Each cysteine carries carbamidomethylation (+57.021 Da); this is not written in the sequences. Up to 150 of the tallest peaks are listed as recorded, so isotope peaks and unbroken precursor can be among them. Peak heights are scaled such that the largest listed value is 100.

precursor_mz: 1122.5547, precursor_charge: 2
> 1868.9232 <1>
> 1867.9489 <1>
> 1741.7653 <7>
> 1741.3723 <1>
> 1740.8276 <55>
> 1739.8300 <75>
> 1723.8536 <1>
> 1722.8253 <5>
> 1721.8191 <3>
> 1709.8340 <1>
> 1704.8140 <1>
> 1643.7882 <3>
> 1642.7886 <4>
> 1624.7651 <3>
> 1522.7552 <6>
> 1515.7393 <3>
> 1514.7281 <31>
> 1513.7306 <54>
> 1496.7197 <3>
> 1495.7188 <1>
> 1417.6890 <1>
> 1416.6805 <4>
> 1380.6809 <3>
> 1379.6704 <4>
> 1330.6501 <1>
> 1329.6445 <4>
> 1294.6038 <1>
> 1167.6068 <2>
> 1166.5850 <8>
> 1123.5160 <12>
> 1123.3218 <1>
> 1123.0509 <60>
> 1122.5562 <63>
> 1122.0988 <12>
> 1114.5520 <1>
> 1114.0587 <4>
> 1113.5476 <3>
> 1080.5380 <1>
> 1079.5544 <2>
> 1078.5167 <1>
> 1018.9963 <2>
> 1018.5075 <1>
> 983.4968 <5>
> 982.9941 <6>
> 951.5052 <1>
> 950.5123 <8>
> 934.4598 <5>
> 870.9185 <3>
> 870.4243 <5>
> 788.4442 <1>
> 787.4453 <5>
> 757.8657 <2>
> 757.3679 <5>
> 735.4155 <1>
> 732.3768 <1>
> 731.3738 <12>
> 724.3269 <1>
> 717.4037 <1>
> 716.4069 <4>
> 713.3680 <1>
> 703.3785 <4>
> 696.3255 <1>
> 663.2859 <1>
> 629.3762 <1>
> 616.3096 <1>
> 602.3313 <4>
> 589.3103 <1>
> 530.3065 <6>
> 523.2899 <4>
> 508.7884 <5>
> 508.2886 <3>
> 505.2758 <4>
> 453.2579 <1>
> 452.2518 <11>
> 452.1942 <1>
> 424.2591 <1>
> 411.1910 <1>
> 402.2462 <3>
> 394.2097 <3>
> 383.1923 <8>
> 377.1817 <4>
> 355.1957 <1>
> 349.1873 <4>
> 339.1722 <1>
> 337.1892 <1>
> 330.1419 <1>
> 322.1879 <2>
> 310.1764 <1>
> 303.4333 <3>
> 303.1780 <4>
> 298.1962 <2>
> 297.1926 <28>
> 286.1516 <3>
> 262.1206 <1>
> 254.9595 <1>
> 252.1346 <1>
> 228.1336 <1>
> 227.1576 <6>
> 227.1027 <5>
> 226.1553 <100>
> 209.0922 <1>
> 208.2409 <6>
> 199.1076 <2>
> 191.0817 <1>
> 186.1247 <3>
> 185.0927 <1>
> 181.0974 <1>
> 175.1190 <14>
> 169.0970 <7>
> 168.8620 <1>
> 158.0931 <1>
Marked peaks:
| m/z | ion |
|---|---|
| 175.12 | y(1) +R |
| 303.18 | y(2) +Q |
| 402.25 | y(3) +V |
| 530.31 | y(4) +Q |
| 629.38 | y(5) +V |
| 716.41 | y(6) +S |
| 787.45 | y(7) +A |
| 950.51 | y(8) +Y |
| 1079.55 | y(9) +E |
| 1166.59 | y(10) +S |
| 1329.64 | y(11) +Y |
| 1416.68 | y(12) +S |
| 1513.73 | y(13) +P |
| 757.37 | y(13)²⁺ |
| 1642.79 | y(14) +E |
| 1739.83 | y(15) +P |
| 870.42 | y(15)²⁺ |
| 1867.95 | y(16) +K |
| 934.46 | y(16)²⁺ |
| 982.99 | y(17)²⁺ +P |
| 1018.51 | y(18)²⁺ +A |
| 209.09 | b(2) +[-17.0265]-QP |
| 377.18 | b(4) +AP |
| 505.28 | b(5) +K |
| 602.33 | b(6) +P |
| 731.37 | b(7) +E |
| 1078.52 | b(10) +PSY |
| 1294.60 | b(12) +SE |
| 158.09 | y(1)-NH3 |
| 286.15 | y(2)-NH3 |
| 1495.72 | y(13)-H2O |
| 1496.72 | y(13)-NH3 |
| 1624.77 | y(14)-H2O |
| 1721.82 | y(15)-H2O |
| 1722.83 | y(15)-NH3 |
| 191.08 | b(2)-H2O |
| 262.12 | b(3)-H2O |
| 713.37 | b(7)-H2O |
| 181.10 | a(2) |
| 252.13 | a(3) |
| 349.19 | a(4) |
| 703.38 | a(7) |
| 1113.55 | prec-H2O²⁺ |
| 1122.56 | prec²⁺ |
| 169.10 | int(PA) |
| 185.09 | int(PS) |
| 199.11 | int(PE-CO) |
| 226.16 | int(PK) |
| 227.10 | int(PE) |
| 228.13 | int(VQ) |
| 297.19 | int(APK) |
| 337.19 | int(KPE-H2O) |
| 355.20 | int(KPE) |
| 411.19 | int(PEPS) |
| 452.25 | int(PKPE) |
| 227.16 | int(PK) M+1 |
| 298.20 | int(APK) M+1 |
| 453.26 | int(PKPE) M+1 |
| 717.40 | y(6) M+1 |
| 732.38 | b(7) M+1 |
| 757.87 | y(13)²⁺ M+1 |
| 788.44 | y(7) M+1 |
| 870.92 | y(15)²⁺ M+1 |
| 983.50 | y(17)²⁺ M+1 |
| 1114.06 | prec-H2O²⁺ M+1 |
| 1114.55 | prec-H2O²⁺ M+2 |
| 1123.05 | prec²⁺ M+1 |
| 1330.65 | y(11) M+1 |
| 1417.69 | y(12) M+1 |
| 1514.73 | y(13) M+1 |
| 1515.74 | y(13) M+2 |
| 1643.79 | y(14) M+1 |
| 1740.83 | y(15) M+1 |
Sequence: [-17.0265]-QPAPKPEPSYSEYASVQVQR, high, 99%
Chemical formula: C100H150N26O33; Calculated mass: 2243.0859 Da; Backbone bonds with an ion: 18 of 19; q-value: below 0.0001; Protein: Ig-like domain-containing protein (SIRPA, A0ABI8ALJ4); Observed mass: 2243.095 Da; Order not fixed by the main ion series: Q1-P2

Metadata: The sample was prepared from Felis catus. Sample conditions: material: brain tissue; health: healthy. Protein cleavage by trypsin. Spectra were recorded on Q Exactive HF using HCD fragmentation.